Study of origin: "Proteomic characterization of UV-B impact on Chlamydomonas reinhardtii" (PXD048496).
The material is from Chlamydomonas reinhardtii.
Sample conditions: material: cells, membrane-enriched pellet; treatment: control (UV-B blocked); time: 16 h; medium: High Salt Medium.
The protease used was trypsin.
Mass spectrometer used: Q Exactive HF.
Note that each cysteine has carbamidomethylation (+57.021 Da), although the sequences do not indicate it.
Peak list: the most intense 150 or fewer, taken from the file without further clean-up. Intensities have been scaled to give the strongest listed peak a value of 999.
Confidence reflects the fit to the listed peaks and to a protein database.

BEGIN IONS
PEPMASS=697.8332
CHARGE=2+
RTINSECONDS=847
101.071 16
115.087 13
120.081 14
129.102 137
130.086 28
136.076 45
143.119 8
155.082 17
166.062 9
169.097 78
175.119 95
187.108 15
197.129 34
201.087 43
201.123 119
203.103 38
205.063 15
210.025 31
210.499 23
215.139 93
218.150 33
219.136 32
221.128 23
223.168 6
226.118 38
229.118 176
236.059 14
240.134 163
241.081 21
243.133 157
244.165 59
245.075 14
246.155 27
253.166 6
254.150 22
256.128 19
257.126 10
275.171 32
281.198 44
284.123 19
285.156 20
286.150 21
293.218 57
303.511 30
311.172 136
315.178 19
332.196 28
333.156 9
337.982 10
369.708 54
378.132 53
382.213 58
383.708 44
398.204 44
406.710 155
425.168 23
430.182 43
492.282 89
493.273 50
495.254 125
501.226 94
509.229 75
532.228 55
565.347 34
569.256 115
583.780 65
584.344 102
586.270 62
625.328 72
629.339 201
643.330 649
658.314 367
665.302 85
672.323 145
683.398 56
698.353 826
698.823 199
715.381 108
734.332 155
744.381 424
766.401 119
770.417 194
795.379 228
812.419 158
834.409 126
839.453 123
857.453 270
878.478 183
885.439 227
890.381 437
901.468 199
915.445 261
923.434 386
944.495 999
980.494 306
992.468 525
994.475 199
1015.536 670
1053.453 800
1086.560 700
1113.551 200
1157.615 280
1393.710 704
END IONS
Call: VELEEHYYNAK [strong]
Modifications: none; Monoisotopic mass: 1393.6514 Da; Share of listed intensity explained: 14%; Backbone bonds with an ion: 7 of 10; From protein: UDP-sulfoquinovose synthase (SQD1, Q763T6); Protein positions: 409-419; Species: Chlamydomonas reinhardtii; Precursor neutral mass: 1393.652 Da
Peak assignments: 129.10 (y1-H2O); 130.09 (y1-NH3); 136.08 (immonium Y); 201.12 (a2); 218.15 (y2); 229.12 (b2); 332.20 (y3); 495.25 (y4); 583.78 (y9++); 658.31 (y5); 795.38 (y6); 1053.45 (y8)